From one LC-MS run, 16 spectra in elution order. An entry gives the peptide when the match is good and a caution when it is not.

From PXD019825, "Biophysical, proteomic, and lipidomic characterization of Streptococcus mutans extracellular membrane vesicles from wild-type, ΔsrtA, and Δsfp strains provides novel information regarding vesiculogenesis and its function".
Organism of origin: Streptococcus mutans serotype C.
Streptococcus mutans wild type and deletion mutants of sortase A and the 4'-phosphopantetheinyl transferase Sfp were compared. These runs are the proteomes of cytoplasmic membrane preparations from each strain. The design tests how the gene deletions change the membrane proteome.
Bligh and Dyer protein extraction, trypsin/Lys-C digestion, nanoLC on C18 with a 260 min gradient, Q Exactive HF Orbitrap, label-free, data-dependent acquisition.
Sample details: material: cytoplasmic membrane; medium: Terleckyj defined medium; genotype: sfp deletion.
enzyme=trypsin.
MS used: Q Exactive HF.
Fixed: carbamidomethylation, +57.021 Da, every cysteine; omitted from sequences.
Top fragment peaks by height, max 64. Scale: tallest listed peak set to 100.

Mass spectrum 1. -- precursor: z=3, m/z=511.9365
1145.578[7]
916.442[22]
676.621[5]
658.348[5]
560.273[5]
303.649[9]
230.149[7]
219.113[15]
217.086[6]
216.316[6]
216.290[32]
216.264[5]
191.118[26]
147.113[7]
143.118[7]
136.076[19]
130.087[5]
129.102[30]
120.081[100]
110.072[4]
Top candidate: FAAVTKDIQYSYK 0.90
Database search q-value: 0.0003; Observed mass: 1532.788 Da
Annotation: 147.113 y(1)+ +K | 560.273 y(4)+ +YSY | 916.442 y(7)+ +DIQ | 1145.578 y(9)+ +TK | 658.348 y(11)++ +AV | 219.113 b(2)+ +FA | 129.102 y(1)-H2O+ | 130.087 y(1)-NH3+ | 191.118 a(2)+ | 230.149 int TK | 120.081 imm F | 136.076 imm Y

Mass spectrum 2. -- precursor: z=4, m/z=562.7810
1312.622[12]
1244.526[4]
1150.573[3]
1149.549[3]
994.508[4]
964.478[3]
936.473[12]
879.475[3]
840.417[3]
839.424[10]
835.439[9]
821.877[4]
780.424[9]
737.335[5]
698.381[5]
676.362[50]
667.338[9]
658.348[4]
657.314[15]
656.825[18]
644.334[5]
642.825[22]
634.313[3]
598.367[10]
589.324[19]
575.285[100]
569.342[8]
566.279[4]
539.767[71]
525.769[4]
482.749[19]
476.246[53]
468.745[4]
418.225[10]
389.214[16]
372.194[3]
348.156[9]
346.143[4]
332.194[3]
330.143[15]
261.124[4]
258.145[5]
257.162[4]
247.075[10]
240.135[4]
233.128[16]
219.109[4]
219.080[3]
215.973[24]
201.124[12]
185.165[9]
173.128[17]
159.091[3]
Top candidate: RLGLEEHENAYPYSLSGGQK 0.99
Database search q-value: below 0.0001; Species: Streptococcus mutans; Observed mass: 2247.095 Da
Annotation: 332.194 y(3)+ +GQK | 389.214 y(4)+ +G | 476.246 y(5)+ +S | 589.324 y(6)+ +L | 676.362 y(7)+ +S | 839.424 y(8)+ +Y | 936.473 y(9)+ +P | 468.745 y(9)++ | 642.825 y(12)++ +NAY | 569.342 b(5)+ | 698.381 b(6)+ +E | 835.439 b(7)+ +H | 418.225 b(7)++ | 964.478 b(8)+ +E | 482.749 b(8)++ | 539.767 b(9)++ +N | 1149.549 b(10)+ +A | 575.285 b(10)++ | 1312.622 b(11)+ +Y | 656.825 b(11)++ | 257.162 y(2)-H2O+ | 258.145 y(2)-NH3+ | 372.194 y(4)-NH3+ | 658.348 y(7)-H2O+ | 634.313 y(12)-NH3++ | 566.279 b(10)-H2O++ | 821.877 b(14)-NH3++ | 173.128 int SL-CO | 201.124 int SL | 233.128 int YP-CO | 261.124 int YP | 330.143 int SGGQ | 348.156 int PYS

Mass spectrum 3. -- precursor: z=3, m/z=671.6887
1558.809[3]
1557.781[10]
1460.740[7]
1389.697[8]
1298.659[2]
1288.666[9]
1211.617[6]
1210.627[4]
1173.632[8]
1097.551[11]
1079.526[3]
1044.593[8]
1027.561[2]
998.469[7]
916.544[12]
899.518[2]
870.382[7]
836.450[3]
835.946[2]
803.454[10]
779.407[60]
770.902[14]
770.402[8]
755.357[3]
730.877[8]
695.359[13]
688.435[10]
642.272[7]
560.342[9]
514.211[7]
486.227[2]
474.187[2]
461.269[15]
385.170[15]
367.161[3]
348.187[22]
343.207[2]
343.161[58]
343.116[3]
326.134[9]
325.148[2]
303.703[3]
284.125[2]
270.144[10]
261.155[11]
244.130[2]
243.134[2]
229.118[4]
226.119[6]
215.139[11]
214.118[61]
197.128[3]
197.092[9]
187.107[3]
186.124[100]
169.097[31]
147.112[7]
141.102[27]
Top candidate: NVEIPATDEQLDKVLSNK 0.99
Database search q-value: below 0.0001; Species: Streptococcus mutans; Observed mass: 2012.044 Da
Annotation: 147.112 y(1)+ +K | 261.155 y(2)+ +N | 348.187 y(3)+ +S | 461.269 y(4)+ +L | 560.342 y(5)+ +V | 688.435 y(6)+ +K | 803.454 y(7)+ +D | 916.544 y(8)+ +L | 1044.593 y(9)+ +Q | 1173.632 y(10)+ +E | 1288.666 y(11)+ +D | 1389.697 y(12)+ +T | 695.359 y(12)++ | 1460.740 y(13)+ +A | 730.877 y(13)++ | 1557.781 y(14)+ +P | 779.407 y(14)++ | 835.946 y(15)++ +I | 214.118 b(2)+ +NV | 343.161 b(3)+ +E | 244.130 y(2)-NH3+ | 899.518 y(8)-NH3+ | 1027.561 y(9)-NH3+ | 770.402 y(14)-H2O++ | 770.902 y(14)-NH3++ | 197.092 b(2)-NH3+ | 325.148 b(3)-H2O+ | 326.134 b(3)-NH3+ | 186.124 a(2)+ | 141.102 int PA-CO | 169.097 int PA | 215.139 int EI-CO | 229.118 int VE | 243.134 int EI | 270.144 int PAT | 385.170 int PATD | 514.211 int PATDE | 642.272 int PATDEQ | 836.450 y(15)++ isotope

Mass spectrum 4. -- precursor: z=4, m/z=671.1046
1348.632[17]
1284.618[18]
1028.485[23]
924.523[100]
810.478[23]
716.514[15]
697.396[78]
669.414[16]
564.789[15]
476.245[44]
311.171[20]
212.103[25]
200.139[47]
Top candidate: NIIRAEINPNVVGYSFTM[Oxidation]EEIKK 0.60
Observed mass: 2680.389 Da
Annotation: 564.789 y(9)++ | 1348.632 y(11)+ +GY | 697.396 b(6)+ | 810.478 b(7)+ +I | 924.523 b(8)+ +N | 200.139 a(2)+ | 212.103 int NP | 311.171 int PNV

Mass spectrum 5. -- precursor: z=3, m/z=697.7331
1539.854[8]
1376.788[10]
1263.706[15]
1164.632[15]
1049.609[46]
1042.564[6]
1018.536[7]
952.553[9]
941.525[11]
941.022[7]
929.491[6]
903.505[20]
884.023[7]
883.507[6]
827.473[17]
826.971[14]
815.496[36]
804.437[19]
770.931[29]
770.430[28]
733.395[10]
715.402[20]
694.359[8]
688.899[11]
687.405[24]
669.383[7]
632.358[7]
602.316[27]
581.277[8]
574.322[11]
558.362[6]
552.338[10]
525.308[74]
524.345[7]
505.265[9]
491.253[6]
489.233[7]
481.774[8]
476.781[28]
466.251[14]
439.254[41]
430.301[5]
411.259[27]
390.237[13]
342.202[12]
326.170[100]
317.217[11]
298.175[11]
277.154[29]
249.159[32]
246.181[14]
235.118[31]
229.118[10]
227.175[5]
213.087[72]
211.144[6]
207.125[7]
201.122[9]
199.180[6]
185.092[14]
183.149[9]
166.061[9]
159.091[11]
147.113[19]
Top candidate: IPDIIYIVDPHKEQIAVK 0.99
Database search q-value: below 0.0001; Species: Streptococcus mutans; Observed mass: 2090.177 Da
Annotation: 147.113 y(1)+ +K | 246.181 y(2)+ +V | 317.217 y(3)+ +A | 430.301 y(4)+ +I | 558.362 y(5)+ +Q | 687.405 y(6)+ +E | 815.496 y(7)+ +K | 952.553 y(8)+ +H | 476.781 y(8)++ | 1049.609 y(9)+ +P | 525.308 y(9)++ | 1164.632 y(10)+ +D | 1263.706 y(11)+ +V | 632.358 y(11)++ | 1376.788 y(12)+ +I | 688.899 y(12)++ | 1539.854 y(13)+ +Y | 770.430 y(13)++ | 826.971 y(14)++ +I | 883.507 y(15)++ +I | 941.022 y(16)++ +D | 211.144 b(2)+ +IP | 326.170 b(3)+ +D | 439.254 b(4)+ +I | 552.338 b(5)+ +I | 715.402 b(6)+ +Y | 183.149 a(2)+ | 298.175 a(3)+ | 411.259 a(4)+ | 524.345 a(5)+ | 185.092 int PD-CO | 199.180 int II-CO | 201.122 int DI-CO | 207.125 int PH-CO | 213.087 int PD | 227.175 int II | 229.118 int DI | 235.118 int PH | 249.159 int IY-CO | 277.154 int IY | 342.202 int DII | 390.237 int IIY | 491.253 int YIVD | 505.265 int DIIY | 602.316 int PDIIY | 733.395 int PHKEQI | 770.931 y(13)++ isotope | 827.473 y(14)++ isotope | 941.525 y(16)++ isotope

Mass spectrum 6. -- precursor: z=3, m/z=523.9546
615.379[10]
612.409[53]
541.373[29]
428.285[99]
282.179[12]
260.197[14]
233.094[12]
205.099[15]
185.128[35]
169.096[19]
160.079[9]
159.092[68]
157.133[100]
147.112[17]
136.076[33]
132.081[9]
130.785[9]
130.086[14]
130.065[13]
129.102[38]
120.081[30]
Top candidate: ALMTPNGSWALPAIK 0.90
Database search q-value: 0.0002; Species: Streptococcus mutans; Observed mass: 1568.842 Da
Annotation: 147.112 y(1)+ +K | 260.197 y(2)+ +I | 428.285 y(4)+ +PA | 541.373 y(5)+ +L | 612.409 y(6)+ +A | 185.128 b(2)+ +AL | 129.102 y(1)-H2O+ | 130.086 y(1)-NH3+ | 157.133 a(2)+ | 169.096 int PA | 205.099 int MT-CO | 233.094 int MT | 282.179 int ALP | 159.092 imm W

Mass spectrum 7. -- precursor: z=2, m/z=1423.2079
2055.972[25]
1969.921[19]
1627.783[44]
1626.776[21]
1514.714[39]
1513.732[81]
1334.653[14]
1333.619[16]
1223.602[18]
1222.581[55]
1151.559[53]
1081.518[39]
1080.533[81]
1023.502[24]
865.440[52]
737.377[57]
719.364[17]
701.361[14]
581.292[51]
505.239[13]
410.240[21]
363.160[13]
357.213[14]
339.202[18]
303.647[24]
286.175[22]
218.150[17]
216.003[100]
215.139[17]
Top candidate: TIAAAQYASGADVIYQAAGGTGAGVFSEAK 0.90
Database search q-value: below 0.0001; Species: Streptococcus mutans; Observed mass: 2844.401 Da
Annotation: 218.150 y(2)+ +AK | 581.292 y(5)+ +FSE | 737.377 y(7)+ +GV | 865.440 y(9)+ +GA | 1023.502 y(11)+ +GT | 1080.533 y(12)+ +G | 1151.559 y(13)+ +A | 1513.732 y(16)+ +YQA | 2055.972 y(22)+ | 215.139 b(2)+ +TI | 286.175 b(3)+ +A | 357.213 b(4)+ +A | 719.364 b(7)+ +AQY | 1333.619 y(15)-NH3+ | 339.202 b(4)-H2O+ | 410.240 b(5)-H2O+ | 701.361 b(7)-H2O+

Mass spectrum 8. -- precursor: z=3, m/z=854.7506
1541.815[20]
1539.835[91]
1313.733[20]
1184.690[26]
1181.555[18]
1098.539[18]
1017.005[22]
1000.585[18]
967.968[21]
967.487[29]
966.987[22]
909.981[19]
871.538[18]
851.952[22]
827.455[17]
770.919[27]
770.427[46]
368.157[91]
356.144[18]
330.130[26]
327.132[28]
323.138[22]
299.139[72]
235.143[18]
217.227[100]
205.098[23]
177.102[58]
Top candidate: GFYYVDDYPEEALELRQDLVK 0.90
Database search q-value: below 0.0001; Observed mass: 2561.230 Da
Annotation: 871.538 y(7)+ | 1000.585 y(8)+ +E | 1184.690 y(10)+ +AL | 1313.733 y(11)+ +E | 1539.835 y(13)+ +PE | 770.427 y(13)++ | 851.952 y(14)++ +Y | 966.987 y(16)++ +DD | 205.098 b(2)+ +GF | 368.157 b(3)+ +Y | 177.102 a(2)+ | 299.139 int YY-CO | 327.132 int YY | 330.130 int VDD | 356.144 int PEE | 967.487 y(16)++ isotope

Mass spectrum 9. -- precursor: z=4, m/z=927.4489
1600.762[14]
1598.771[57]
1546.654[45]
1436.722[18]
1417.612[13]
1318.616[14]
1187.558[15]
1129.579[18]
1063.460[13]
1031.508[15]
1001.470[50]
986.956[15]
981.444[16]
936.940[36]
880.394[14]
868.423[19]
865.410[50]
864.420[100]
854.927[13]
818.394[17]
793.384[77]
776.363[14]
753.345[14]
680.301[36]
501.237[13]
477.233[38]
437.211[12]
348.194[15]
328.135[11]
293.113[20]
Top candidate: LAYEIQDFREGLYHVINVETEDAHALNEFDR 0.99
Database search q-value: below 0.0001; Species: Streptococcus mutans; Observed mass: 3705.766 Da
Annotation: 437.211 y(3)+ +FDR | 680.301 y(5)+ +NE | 793.384 y(6)+ +L | 864.420 y(7)+ +A | 1001.470 y(8)+ +H | 501.237 y(8)++ | 1187.558 y(10)+ +DA | 1417.612 y(12)+ +TE | 1546.654 y(13)+ +E | 880.394 y(15)++ +NV | 936.940 y(16)++ +I | 348.194 b(3)+ +LAY | 477.233 b(4)+ +E | 1598.771 b(13)+ | 868.423 b(14)++ +H | 1031.508 b(17)++ +VIN | 776.363 y(6)-NH3+ | 293.113 int YE

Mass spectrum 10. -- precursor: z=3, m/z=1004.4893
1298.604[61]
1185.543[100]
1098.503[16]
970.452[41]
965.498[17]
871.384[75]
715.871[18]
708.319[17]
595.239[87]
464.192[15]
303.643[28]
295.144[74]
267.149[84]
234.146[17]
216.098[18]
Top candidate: FFLDNTKVDQQYTLLSQVYIMDDSK 0.90
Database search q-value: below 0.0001; Species: Streptococcus mutans; Observed mass: 3010.446 Da
Annotation: 234.146 y(2)+ +SK | 464.192 y(4)+ +DD | 595.239 y(5)+ +M | 708.319 y(6)+ +I | 871.384 y(7)+ +Y | 970.452 y(8)+ +V | 1098.503 y(9)+ +Q | 1185.543 y(10)+ +S | 295.144 b(2)+ +FF | 965.498 b(8)+ | 267.149 a(2)+ | 216.098 int NT

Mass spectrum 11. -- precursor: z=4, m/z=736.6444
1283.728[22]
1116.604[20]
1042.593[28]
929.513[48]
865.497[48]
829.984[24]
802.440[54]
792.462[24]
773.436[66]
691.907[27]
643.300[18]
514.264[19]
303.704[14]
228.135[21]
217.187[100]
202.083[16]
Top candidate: TGQNLEQLSNEAIYVQLLHFVKEAAK 0.90
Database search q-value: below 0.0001; Species: Streptococcus mutans; Observed mass: 2942.548 Da
Annotation: 792.462 y(7)+ | 929.513 y(8)+ +H | 1042.593 y(9)+ +L | 1283.728 y(11)+ +QL | 691.907 y(12)++ +V | 773.436 y(13)++ +Y | 829.984 y(14)++ +I | 865.497 y(15)++ +A | 514.264 b(5)+ | 643.300 b(6)+ +E | 202.083 int SN | 228.135 int NL

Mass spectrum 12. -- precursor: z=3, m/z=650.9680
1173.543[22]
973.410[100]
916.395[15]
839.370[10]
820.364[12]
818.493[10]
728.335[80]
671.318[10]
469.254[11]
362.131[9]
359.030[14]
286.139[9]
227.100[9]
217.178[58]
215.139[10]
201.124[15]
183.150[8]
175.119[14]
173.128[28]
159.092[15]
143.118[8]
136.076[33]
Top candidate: GDDYTIISIGGMGSDFFR 0.90
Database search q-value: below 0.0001; Species: Streptococcus mutans; Observed mass: 1949.882 Da
Annotation: 175.119 y(1)+ +R | 469.254 y(3)+ +FF | 671.318 y(5)+ +SD | 728.335 y(6)+ +G | 916.395 y(8)+ +GM | 973.410 y(9)+ +G | 1173.543 y(11)+ +SI | 173.128 int IS-CO | 201.124 int IS | 215.139 int TI | 136.076 imm Y

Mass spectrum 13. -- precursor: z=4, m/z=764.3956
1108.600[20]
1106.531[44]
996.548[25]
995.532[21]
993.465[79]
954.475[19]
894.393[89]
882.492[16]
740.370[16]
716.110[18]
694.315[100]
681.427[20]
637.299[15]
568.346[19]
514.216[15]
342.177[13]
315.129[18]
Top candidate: LLNQVIAENLVDPETGEILVEAGTEMTR 0.90
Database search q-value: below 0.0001; Species: Streptococcus mutans; Observed mass: 3053.553 Da
Annotation: 637.299 y(5)+ | 694.315 y(6)+ +G | 894.393 y(8)+ +EA | 993.465 y(9)+ +V | 1106.531 y(10)+ +L | 568.346 b(5)+ | 681.427 b(6)+ +I | 315.129 int AEN | 342.177 int NQV | 514.216 int PETGE

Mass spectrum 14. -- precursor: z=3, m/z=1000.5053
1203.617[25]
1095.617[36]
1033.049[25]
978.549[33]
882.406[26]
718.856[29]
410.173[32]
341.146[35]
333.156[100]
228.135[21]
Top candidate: NAFFDPQDPKGMQLSEVAYQFLGGLVK 0.60
Observed mass: 2998.494 Da
Annotation: 1095.617 y(10)+ | 1033.049 y(19)++ | 333.156 b(3)+ +NAF | 228.135 int LGG | 341.146 int DPQ | 410.173 int FFD

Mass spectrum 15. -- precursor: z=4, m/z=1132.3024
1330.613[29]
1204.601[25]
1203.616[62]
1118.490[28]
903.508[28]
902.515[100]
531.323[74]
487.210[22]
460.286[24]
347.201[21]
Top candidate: SAAEQIDYIEELVNKYPIITIEDAMDENDWDGWKALTAR 0.60
Observed mass: 4525.180 Da
Annotation: 347.201 y(3)+ +TAR | 460.286 y(4)+ +L | 531.323 y(5)+ +A | 902.515 y(8)+ +GWK | 1203.616 y(10)+ +WD | 1118.490 y(19)++ | 1330.613 y(23)++ | 487.210 b(5)+

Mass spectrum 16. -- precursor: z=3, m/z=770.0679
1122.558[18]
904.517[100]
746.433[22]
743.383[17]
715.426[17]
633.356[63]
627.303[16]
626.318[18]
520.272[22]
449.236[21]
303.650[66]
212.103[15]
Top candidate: SDVQTIVMGIAASMGTIIASSGAK 0.90
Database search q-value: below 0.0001; Species: Streptococcus mutans; Observed mass: 2307.182 Da
Annotation: 449.236 y(5)+ | 520.272 y(6)+ +A | 633.356 y(7)+ +I | 746.433 y(8)+ +I | 904.517 y(10)+ +GT | 743.383 b(7)+ | 626.318 b(6)-H2O+ | 627.303 b(6)-NH3+